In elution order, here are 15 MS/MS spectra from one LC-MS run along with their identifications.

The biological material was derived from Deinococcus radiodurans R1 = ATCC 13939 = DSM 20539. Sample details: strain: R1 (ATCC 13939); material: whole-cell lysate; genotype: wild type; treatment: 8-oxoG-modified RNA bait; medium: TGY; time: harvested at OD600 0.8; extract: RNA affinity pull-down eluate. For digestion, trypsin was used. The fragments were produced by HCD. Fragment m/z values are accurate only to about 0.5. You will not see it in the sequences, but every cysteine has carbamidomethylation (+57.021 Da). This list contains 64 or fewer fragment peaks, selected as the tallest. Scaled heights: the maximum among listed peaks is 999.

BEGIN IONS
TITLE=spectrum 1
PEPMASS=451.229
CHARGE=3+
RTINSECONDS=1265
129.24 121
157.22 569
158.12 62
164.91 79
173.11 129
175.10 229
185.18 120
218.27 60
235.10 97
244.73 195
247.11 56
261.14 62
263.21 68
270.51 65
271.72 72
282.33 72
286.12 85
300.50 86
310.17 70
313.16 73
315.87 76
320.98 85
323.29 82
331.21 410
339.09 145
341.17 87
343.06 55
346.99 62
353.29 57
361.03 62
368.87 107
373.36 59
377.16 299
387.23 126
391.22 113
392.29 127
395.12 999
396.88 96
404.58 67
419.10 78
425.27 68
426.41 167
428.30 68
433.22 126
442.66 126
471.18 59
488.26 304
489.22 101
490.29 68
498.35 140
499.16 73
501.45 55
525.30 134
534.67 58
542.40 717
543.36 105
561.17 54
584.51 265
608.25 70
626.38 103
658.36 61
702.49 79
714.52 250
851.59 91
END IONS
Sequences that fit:
* ALTASGHGDPAQAR - confident
Annotation:
- 157.22: a2 or y1-H2O
- 175.10: y1
- 185.18: b2
- 271.72: y5++
- 286.12: b3
- 396.88: b9-H2O++
- 426.41: y8++ or b5-H2O
- 428.30: y4-NH3
- 498.35: y10++
- 501.45: b6
- 542.40: y5
- 543.36: y5 M+1
- 584.51: y12++
- 714.52: y7
- 851.59: y8

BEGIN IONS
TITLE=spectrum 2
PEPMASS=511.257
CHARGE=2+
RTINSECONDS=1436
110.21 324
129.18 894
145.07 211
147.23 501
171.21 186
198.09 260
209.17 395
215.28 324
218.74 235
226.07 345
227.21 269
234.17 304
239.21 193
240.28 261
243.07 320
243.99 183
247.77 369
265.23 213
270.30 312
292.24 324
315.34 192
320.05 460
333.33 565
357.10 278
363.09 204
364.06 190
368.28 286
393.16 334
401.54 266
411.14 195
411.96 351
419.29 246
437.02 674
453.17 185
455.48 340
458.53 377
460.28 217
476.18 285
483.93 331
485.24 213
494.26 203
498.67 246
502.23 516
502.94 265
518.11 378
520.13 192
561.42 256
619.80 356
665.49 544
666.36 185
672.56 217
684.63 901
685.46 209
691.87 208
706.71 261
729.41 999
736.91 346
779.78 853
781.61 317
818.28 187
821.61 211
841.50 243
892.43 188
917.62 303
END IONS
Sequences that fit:
* NQNFGQVSK - confident
Annotation:
- 129.18: y1-H2O
- 147.23: y1
- 215.28: a2
- 234.17: y2
- 243.07: b2
- 315.34: y3-H2O
- 333.33: y3
- 357.10: b3
- 502.23: parent-H2O++
- 518.11: y5
- 561.42: b5
- 665.49: y6
- 666.36: y6 M+1
- 779.78: y7

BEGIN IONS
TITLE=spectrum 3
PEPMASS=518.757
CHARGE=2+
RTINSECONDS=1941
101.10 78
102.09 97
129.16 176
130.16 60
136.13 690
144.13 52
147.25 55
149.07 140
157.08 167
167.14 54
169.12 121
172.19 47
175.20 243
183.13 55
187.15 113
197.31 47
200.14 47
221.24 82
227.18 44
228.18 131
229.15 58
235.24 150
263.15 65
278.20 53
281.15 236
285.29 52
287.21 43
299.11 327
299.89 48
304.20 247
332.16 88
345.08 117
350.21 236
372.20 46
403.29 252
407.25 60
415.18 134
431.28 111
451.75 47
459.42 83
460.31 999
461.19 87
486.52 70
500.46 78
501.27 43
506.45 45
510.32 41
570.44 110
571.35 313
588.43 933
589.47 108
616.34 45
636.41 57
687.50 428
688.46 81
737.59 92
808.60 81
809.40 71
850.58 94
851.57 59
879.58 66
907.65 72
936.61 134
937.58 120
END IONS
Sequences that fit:
* EGYVQGVER - confident
Annotation:
- 102.09: a1
- 136.13: Y immonium
- 157.08: y1-H2O
- 169.12: b2-H2O
- 175.20: y1
- 187.15: b2
- 287.21: y2-NH3
- 304.20: y2
- 332.16: b3-H2O
- 350.21: b3
- 403.29: y3
- 431.28: b4-H2O
- 460.31: y4
- 461.19: y4 M+1
- 570.44: y5-H2O
- 571.35: y5-NH3
- 588.43: y5
- 589.47: y5 M+1
- 616.34: b6-H2O
- 687.50: y6
- 688.46: y6 M+1
- 850.58: y7
- 851.57: y7 M+1
- 907.65: y8

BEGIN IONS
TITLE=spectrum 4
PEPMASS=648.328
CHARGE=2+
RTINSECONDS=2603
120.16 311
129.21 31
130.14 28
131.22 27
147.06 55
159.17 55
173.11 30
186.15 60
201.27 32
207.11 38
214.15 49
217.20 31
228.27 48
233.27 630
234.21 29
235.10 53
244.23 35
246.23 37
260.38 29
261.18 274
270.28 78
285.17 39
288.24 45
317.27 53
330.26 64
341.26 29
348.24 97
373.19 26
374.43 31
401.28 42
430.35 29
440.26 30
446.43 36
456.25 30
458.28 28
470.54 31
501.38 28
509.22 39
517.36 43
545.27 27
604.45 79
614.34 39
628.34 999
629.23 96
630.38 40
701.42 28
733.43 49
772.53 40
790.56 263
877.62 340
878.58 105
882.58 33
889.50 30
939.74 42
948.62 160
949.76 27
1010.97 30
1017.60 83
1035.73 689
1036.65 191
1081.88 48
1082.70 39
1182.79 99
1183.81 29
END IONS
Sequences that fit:
* IFSASGESAEAVK - confident
Annotation:
- 120.16: F immonium
- 129.21: y1-H2O
- 147.06: y1
- 228.27: y2-H2O
- 233.27: a2
- 246.23: y2
- 261.18: b2
- 317.27: y3
- 330.26: b3-H2O
- 348.24: b3
- 401.28: b4-H2O
- 446.43: y4
- 517.36: y5
- 545.27: b6-H2O
- 604.45: y6
- 733.43: y7
- 772.53: y8-H2O
- 790.56: y8
- 877.62: y9
- 878.58: y9 M+1
- 948.62: y10
- 949.76: y10 M+1
- 1017.60: y11-H2O
- 1035.73: y11
- 1036.65: y11 M+1
- 1182.79: y12
- 1183.81: y12 M+1

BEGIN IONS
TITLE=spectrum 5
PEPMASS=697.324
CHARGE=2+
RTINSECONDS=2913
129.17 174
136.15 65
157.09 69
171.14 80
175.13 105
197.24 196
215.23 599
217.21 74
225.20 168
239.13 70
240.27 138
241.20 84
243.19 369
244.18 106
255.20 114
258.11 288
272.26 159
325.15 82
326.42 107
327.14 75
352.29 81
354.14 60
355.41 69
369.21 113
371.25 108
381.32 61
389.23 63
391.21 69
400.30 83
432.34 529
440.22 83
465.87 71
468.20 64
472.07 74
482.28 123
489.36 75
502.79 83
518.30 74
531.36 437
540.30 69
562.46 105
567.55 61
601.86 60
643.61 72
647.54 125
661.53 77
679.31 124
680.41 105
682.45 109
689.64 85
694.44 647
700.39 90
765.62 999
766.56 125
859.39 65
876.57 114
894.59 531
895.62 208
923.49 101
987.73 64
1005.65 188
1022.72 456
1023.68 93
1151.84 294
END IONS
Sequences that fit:
* ELEQEAYVCPR - confident
Annotation:
- 136.15: Y immonium
- 157.09: y1-H2O
- 175.13: y1
- 215.23: a2
- 225.20: b2-H2O
- 243.19: b2
- 255.20: y2-NH3
- 272.26: y2
- 354.14: b3-H2O
- 432.34: y3
- 482.28: b4-H2O
- 531.36: y4
- 567.55: y9-H2O++
- 682.45: b6-H2O
- 694.44: y5
- 700.39: b6
- 765.62: y6
- 766.56: y6 M+1
- 876.57: y7-H2O
- 894.59: y7
- 895.62: y7 M+1
- 1005.65: y8-NH3
- 1022.72: y8
- 1023.68: y8 M+1
- 1151.84: y9

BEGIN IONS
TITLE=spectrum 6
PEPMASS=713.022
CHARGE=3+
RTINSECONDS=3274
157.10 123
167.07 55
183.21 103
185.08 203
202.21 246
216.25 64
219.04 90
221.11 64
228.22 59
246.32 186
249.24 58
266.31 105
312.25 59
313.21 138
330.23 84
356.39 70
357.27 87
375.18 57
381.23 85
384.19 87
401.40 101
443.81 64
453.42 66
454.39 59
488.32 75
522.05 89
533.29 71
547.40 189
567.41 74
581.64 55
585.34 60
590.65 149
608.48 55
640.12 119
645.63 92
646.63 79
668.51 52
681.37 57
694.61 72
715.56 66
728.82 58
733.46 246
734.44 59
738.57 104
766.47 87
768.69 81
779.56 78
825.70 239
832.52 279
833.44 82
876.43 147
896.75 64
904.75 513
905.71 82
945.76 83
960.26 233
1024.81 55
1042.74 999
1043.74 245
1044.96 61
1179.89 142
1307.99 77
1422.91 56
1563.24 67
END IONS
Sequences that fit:
* SNQGTNLDQHPIVSVGDEVK - confident
Annotation:
- 185.08: b2-NH3
- 202.21: b2
- 228.22: y2-H2O
- 246.32: y2
- 312.25: b3-H2O
- 313.21: b3-NH3
- 330.23: b3
- 357.27: y3-H2O
- 488.32: b5
- 522.05: y10++
- 547.40: y5
- 585.34: b6-NH3
- 590.65: y11++
- 645.63: y12-H2O++
- 733.46: y7
- 734.44: y7 M+1
- 768.69: y14++
- 825.70: y15++
- 832.52: y8
- 833.44: y8 M+1
- 876.43: y16++
- 904.75: y17++
- 945.76: y9
- 1042.74: y10
- 1043.74: y10 M+1
- 1179.89: y11
- 1422.91: y13

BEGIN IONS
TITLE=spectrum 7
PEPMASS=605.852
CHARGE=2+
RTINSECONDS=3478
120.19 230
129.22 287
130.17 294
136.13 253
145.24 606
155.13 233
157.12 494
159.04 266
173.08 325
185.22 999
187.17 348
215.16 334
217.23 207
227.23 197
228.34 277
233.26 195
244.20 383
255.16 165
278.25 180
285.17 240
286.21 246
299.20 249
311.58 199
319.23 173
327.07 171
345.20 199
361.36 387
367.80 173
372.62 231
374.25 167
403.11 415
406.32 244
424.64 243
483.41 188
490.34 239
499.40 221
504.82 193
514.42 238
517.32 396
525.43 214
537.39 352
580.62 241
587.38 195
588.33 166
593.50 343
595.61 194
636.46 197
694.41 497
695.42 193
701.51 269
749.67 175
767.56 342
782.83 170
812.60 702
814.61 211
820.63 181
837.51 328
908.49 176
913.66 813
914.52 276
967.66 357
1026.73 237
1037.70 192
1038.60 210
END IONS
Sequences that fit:
* LAITGGIAHVMK - fairly confident
Annotation:
- 129.22: y1-H2O
- 130.17: y1-NH3
- 157.12: a2
- 185.22: b2
- 278.25: y2
- 514.42: y4
- 812.60: y8
- 913.66: y9
- 914.52: y9 M+1
- 1026.73: y10

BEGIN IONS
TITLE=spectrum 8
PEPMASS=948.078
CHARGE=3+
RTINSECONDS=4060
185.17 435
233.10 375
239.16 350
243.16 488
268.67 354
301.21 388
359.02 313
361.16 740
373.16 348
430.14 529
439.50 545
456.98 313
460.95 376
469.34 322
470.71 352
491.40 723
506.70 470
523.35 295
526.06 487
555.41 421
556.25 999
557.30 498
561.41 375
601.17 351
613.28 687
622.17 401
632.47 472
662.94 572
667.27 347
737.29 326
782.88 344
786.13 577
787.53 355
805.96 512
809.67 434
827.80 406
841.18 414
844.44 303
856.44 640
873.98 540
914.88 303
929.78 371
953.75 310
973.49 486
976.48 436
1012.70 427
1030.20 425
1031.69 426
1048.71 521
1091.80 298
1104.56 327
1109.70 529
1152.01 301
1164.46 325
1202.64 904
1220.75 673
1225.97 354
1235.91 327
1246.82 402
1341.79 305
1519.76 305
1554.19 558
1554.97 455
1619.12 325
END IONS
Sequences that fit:
* YDVYCYDMHNDAADPPQGQVTVAGR - fairly confident
Annotation:
- 523.35: b4-H2O
- 613.28: y12++
- 622.17: y18+++
- 787.53: y8
- 809.67: b13++
- 1012.70: y10
- 1091.80: y11-H2O
- 1109.70: y11

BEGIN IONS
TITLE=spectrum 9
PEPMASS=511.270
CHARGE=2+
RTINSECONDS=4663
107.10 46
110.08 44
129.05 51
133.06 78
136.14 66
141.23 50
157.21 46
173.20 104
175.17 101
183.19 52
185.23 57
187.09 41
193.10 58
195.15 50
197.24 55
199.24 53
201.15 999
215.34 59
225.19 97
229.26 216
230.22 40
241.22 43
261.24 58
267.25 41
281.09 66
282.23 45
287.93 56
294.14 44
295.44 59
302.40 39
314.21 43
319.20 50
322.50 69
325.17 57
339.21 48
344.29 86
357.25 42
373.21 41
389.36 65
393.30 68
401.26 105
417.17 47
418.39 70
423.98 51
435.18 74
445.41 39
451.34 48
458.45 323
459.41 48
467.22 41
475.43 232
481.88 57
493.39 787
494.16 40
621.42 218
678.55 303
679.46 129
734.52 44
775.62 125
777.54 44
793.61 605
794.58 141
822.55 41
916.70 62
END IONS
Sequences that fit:
* DLDGYGLLR - confident
Annotation:
- 136.14: Y immonium
- 157.21: y1-H2O
- 175.17: y1
- 201.15: a2
- 229.26: b2
- 344.29: b3
- 401.26: b4
- 458.45: y4
- 459.41: y4 M+1
- 621.42: b6 or y5
- 678.55: y6
- 679.46: y6 M+1
- 734.52: b7
- 775.62: y7-H2O
- 793.61: y7
- 794.58: y7 M+1

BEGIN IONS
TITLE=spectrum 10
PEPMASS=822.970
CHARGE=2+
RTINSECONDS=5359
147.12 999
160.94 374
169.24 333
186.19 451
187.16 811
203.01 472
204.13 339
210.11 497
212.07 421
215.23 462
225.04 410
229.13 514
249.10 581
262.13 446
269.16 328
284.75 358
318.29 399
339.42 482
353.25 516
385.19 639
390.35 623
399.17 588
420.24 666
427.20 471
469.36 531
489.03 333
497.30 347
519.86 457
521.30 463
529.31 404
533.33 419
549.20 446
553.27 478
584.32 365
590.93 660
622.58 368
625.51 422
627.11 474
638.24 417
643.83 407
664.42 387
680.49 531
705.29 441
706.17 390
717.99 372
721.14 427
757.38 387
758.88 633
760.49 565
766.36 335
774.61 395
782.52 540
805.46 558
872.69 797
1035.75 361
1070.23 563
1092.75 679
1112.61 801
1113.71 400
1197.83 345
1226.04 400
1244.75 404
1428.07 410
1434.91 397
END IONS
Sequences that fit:
* ELRPFVEQLITTAK - confident
Annotation:
- 147.12: y1
- 215.23: a2
- 225.04: b2-H2O
- 399.17: b3
- 420.24: y4
- 533.33: y5
- 774.61: y7
- 1112.61: b9
- 1113.71: b9 M+1

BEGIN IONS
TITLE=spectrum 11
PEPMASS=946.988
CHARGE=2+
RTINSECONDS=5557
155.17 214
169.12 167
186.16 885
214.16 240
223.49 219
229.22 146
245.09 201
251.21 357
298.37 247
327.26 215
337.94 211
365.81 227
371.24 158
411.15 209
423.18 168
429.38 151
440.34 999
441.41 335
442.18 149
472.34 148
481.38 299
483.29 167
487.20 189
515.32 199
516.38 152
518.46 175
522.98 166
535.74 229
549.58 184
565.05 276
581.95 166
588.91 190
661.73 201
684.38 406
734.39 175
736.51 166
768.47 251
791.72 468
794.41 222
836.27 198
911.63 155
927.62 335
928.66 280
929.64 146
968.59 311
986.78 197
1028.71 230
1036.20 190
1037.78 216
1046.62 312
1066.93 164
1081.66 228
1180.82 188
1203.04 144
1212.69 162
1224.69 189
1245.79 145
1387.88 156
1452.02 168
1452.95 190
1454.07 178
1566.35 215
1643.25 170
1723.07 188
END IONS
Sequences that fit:
* HLDDLSALTPDDLLAQR - fairly confident
Annotation:
- 251.21: b2
- 481.38: b4
- 487.20: y4
- 734.39: b7-H2O
- 927.62: y8
- 1028.71: y9
- 1212.69: y11

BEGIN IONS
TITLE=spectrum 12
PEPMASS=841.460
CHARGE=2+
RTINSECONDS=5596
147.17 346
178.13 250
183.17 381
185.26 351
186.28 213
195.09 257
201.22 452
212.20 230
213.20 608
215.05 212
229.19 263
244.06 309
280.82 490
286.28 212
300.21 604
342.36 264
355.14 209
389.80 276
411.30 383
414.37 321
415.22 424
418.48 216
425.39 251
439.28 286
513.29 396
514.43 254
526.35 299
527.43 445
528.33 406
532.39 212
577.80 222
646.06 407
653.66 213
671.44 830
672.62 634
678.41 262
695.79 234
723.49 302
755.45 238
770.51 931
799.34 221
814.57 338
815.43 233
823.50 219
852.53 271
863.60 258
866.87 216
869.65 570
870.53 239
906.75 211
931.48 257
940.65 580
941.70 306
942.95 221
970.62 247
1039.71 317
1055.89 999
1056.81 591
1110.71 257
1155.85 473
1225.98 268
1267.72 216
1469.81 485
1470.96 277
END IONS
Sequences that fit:
* EVLDAVDAVVGTPLQR - confident
Annotation:
- 201.22: a2
- 229.19: b2
- 286.28: y2-NH3
- 342.36: b3
- 439.28: b4-H2O
- 513.29: y4
- 577.80: y11++
- 671.44: y6
- 770.51: y7
- 852.53: y8-NH3
- 869.65: y8
- 870.53: y8 M+1
- 940.65: y9
- 941.70: y9 M+1

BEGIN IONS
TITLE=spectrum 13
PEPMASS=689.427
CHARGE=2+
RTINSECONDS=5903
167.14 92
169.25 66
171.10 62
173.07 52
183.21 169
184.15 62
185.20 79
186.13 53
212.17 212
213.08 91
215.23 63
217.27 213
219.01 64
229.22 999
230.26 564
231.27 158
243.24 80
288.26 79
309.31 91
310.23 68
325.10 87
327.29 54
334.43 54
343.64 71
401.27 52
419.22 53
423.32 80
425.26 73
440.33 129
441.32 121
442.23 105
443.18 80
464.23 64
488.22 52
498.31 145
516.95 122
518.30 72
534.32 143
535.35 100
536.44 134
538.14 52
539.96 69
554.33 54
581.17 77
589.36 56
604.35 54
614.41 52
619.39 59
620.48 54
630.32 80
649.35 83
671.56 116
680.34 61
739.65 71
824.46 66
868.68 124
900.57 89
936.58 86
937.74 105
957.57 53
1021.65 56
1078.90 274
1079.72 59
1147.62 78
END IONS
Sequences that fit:
* LSVPIEQLPILR - fairly confident
Annotation:
- 183.21: b2-H2O
- 288.26: y2
- 401.27: y3
- 498.31: y4
- 539.96: y9++
- 868.68: y7
- 1078.90: y9
- 1079.72: y9 M+1

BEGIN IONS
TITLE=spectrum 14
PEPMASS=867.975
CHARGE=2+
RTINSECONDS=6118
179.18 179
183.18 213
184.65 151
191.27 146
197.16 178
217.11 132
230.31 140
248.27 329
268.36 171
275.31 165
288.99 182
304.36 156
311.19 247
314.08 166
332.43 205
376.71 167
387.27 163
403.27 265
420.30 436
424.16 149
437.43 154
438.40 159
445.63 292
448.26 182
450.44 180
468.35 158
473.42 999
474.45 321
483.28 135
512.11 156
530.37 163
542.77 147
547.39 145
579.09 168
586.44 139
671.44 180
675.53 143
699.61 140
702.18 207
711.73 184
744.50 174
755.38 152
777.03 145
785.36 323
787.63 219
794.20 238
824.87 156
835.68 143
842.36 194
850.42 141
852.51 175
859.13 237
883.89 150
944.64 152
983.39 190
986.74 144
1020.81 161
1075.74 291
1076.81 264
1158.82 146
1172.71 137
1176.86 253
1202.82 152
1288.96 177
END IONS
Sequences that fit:
* YGAGVVLNDFLLPQTK - confident
Annotation:
- 230.31: y2-H2O
- 248.27: y2
- 420.30: a5
- 448.26: b5
- 473.42: y4
- 474.45: y4 M+1
- 547.39: b6
- 586.44: y5
- 699.61: y6
- 859.13: parent-H2O++
- 944.64: y8-NH3
- 1075.74: y9

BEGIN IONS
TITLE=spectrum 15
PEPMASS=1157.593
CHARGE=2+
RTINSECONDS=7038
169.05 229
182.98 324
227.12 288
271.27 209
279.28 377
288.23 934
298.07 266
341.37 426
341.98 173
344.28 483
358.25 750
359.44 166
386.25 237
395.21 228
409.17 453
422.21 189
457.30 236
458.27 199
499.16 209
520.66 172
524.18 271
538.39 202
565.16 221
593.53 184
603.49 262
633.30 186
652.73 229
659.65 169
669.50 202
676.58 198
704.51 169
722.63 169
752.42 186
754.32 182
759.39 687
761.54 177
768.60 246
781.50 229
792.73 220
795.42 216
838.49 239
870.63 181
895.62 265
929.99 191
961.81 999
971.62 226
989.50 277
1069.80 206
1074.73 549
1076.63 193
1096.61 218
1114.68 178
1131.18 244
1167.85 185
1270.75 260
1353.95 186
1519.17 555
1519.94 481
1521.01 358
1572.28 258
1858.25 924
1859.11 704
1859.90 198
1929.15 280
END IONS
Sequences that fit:
* VSAQAPEITDEVLEQTLSDLR - fairly confident
Annotation:
- 169.05: b2-H2O
- 271.27: y2-NH3
- 288.23: y2
- 386.25: b4
- 457.30: b5
- 603.49: y5
- 704.51: y6
- 768.60: a8
- 961.81: y8
- 1074.73: y9
- 1353.95: b13
- 1519.17: y13
- 1858.25: y16
- 1859.11: y16 M+1
- 1929.15: y17